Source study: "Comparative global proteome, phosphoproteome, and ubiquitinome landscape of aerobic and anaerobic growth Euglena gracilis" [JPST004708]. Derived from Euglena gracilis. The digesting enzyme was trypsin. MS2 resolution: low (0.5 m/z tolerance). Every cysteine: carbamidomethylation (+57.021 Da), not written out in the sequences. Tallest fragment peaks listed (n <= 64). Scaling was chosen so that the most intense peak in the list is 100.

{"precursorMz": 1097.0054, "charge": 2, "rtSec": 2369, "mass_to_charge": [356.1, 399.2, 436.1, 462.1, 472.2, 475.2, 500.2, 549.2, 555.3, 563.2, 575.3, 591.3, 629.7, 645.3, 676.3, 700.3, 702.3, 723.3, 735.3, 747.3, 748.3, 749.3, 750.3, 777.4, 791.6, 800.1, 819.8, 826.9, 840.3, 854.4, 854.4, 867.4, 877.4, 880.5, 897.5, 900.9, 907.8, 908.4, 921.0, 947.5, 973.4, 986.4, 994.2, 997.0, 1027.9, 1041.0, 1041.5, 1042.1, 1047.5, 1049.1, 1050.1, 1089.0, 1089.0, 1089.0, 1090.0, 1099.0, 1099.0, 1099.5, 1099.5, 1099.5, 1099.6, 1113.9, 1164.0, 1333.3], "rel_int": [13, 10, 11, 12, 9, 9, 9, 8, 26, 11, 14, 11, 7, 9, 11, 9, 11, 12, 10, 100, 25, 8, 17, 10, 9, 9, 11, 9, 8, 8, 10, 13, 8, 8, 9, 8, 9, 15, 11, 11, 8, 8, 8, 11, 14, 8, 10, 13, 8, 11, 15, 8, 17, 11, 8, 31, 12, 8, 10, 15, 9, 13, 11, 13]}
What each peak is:
356.1: b2
399.2: a3
549.2: y5
555.3: b4
723.3: b5-H2O
747.3: y7
748.3: y7 isotope
819.8: y14 2+
947.5: y9
1041.0: y17 2+
1099.5: b8
Peptide: [Acetyl]-AK[GG]AQWENDFSIPTESGEK (confidence 0.90)
PTMs: acetylation on the N-terminus and a diglycine remnant of ubiquitin on K2
Molecular formula: C95H141N25O35
Monoisotopic mass: 2192.0022 Da
Mass error: -2.7 ppm
Intensity explained: 30%
Bond coverage: 7 of 17
Observed mass: 2191.996 Da
Residues the ladder does not order: A3-Q4, W5-D8, S10-I11, P12-T13, E14-K18